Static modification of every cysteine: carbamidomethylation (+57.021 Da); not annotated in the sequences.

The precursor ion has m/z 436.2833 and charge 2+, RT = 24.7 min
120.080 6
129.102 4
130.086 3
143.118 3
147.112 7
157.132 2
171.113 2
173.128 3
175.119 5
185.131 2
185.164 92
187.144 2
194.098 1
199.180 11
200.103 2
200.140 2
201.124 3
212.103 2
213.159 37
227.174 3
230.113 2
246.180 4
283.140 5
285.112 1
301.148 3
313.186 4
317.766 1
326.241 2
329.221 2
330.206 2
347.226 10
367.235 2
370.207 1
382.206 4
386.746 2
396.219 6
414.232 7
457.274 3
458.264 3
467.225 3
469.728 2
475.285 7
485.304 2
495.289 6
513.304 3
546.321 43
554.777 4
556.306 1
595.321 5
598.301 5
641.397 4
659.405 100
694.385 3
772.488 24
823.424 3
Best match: VLIAQTVK
Probability correct: 99%
Runners-up: n/a
Modified residues: none
Precursor mass error: -2.1 ppm
Share of listed intensity explained: 83%
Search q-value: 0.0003
From protein: Wings apart-like protein homolog 1 (wapl-1, H2L0H5)
Protein's organism: Caenorhabditis elegans
Peak identities: y(1)-H2O = 129.102, y(1)-NH3 = 130.086, y(1) = 147.112, internal TV-CO = 173.128, a(2) = 185.164, internal LI-CO = 199.180, internal AQ = 200.103, internal TV = 201.124, internal QT-H2O = 212.103, b(2) = 213.159, internal LI = 227.174, internal QT = 230.113, y(2) = 246.180, internal AQT-H2O = 283.140, internal AQT = 301.148, internal IAQ = 313.186, b(3) = 326.241, y(6)++ = 330.206, y(3) = 347.226, y(7)++ = 386.746, internal IAQT = 414.232, y(4)-H2O = 457.274, y(4) = 475.285, y(5) = 546.321, y(6)-H2O = 641.397, y(6) = 659.405, y(7) = 772.488

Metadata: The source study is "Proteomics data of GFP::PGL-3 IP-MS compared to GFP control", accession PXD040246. The sample material stems from Caenorhabditis elegans. Protein cleavage by trypsin. Data were collected with HCD fragmentation on Orbitrap Exploris 480.